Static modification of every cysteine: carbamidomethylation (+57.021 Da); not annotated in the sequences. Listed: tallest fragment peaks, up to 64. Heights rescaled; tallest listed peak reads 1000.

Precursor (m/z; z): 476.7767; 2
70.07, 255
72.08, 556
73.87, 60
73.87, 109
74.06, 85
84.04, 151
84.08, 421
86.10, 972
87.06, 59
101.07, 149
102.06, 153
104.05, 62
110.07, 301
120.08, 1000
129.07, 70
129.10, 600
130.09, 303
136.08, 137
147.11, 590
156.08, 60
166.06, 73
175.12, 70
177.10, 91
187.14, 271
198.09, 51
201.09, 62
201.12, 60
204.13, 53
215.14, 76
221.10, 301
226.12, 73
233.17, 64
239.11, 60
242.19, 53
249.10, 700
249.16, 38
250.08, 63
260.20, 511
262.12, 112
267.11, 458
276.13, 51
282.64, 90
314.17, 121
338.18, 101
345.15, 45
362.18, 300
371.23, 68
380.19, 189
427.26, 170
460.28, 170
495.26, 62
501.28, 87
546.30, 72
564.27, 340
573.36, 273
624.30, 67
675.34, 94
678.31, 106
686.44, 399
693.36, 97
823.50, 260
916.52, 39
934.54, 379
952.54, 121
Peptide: EHLLAEIK - near certain, 99%
PTMs: none | Formula: C43H73N11O13 | Theoretical neutral mass: 951.5389 Da | Precursor mass error: -0.1 ppm | Matched intensity: 59% | Bonds covered: 6 of 7 | From protein: GST C-terminal domain-containing protein (NEMVEDRAFT_v1g247826, A7SWL2) | Location: 139-146 | Organism: Nematostella vectensis | Stretches of unproven order: A5-E6
Assignments: imm(E-H2O) 84.04, imm(K-NH3) 84.08, imm(L/I) 86.10, a1 102.06, imm(H) 110.07, y1-H2O 129.10, y1-NH3 130.09, y1 147.11, AE internal 201.09, a2 239.11, y2-H2O 242.19, b2-H2O 249.10, y2 260.20, b2 267.11, LAE internal 314.17, b3-H2O 362.18, y3-H2O 371.23, b3 380.19, LLAE internal 427.26, y4 460.28, b5-H2O 546.30, y5 573.36, b6-H2O 675.34, y6 686.44, b6 693.36, y7 823.50, parent 952.54

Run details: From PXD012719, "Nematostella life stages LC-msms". Organism(s): Nematostella vectensis. The protein sample was treated with trypsin for digestion. Acquired on Q Exactive. Processing: isotope clusters collapsed and converted to charge 1; other peaks left as measured.